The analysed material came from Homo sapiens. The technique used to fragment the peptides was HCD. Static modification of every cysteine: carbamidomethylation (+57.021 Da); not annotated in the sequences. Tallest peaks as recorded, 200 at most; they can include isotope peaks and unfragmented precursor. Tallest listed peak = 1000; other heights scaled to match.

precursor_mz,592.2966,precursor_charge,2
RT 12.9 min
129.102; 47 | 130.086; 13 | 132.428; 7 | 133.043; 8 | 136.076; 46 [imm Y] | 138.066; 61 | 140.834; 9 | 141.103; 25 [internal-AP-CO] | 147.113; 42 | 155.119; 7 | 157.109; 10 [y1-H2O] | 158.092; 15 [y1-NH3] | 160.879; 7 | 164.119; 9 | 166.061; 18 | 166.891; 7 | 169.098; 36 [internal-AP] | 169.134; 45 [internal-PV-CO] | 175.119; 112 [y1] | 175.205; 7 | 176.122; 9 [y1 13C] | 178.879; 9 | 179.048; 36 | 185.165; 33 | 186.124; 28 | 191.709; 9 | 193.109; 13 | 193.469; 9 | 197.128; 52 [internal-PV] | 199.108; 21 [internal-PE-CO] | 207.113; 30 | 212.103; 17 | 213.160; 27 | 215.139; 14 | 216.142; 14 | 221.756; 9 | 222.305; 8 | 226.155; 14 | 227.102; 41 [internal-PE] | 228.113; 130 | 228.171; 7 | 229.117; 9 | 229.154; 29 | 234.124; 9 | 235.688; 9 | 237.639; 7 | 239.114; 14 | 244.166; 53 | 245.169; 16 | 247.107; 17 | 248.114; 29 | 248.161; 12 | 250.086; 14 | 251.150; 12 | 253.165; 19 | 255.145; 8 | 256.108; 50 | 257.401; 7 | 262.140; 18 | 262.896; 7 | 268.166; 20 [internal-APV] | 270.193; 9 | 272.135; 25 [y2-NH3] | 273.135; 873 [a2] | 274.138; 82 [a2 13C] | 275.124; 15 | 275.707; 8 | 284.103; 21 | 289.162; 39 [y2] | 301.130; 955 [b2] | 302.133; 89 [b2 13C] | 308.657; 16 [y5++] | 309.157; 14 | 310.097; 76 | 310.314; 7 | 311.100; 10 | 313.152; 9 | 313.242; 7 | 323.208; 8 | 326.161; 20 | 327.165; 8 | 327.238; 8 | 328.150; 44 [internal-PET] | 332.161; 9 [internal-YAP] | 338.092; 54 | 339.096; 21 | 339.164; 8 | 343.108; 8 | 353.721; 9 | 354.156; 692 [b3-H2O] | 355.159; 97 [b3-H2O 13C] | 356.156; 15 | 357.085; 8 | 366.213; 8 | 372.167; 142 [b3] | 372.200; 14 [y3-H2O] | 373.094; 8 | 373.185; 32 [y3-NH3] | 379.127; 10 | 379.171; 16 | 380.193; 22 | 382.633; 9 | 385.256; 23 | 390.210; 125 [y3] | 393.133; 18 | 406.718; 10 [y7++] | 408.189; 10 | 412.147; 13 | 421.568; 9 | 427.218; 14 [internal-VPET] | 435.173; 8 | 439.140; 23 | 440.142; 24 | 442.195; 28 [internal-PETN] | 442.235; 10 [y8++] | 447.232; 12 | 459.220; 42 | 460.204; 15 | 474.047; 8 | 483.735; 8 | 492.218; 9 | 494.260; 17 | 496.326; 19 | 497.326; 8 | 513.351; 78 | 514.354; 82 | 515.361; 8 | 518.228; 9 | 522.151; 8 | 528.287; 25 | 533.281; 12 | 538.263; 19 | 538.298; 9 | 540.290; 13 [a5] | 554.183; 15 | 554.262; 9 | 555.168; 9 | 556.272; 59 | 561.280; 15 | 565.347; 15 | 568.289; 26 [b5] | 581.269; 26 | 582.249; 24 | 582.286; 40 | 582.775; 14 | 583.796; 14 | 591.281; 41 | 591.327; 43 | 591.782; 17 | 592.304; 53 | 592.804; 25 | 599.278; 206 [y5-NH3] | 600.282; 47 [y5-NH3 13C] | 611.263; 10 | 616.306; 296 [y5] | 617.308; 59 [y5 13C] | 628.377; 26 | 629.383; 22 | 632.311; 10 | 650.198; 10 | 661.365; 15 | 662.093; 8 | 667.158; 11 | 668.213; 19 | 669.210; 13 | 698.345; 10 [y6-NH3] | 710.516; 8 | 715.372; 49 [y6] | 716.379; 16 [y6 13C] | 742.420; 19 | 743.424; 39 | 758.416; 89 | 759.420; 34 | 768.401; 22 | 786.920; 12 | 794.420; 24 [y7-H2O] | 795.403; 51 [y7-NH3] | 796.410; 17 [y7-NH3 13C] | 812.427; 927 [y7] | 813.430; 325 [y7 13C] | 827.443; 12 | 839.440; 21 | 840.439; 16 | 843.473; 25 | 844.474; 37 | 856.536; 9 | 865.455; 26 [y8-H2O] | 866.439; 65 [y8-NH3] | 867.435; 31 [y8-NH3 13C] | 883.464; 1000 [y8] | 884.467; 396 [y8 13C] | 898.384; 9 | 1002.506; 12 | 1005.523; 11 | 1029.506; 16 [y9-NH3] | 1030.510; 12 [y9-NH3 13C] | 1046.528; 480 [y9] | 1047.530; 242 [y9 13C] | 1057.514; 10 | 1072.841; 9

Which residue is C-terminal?
That is arginine (R).

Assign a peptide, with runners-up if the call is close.
HYAPVPETNR (secure)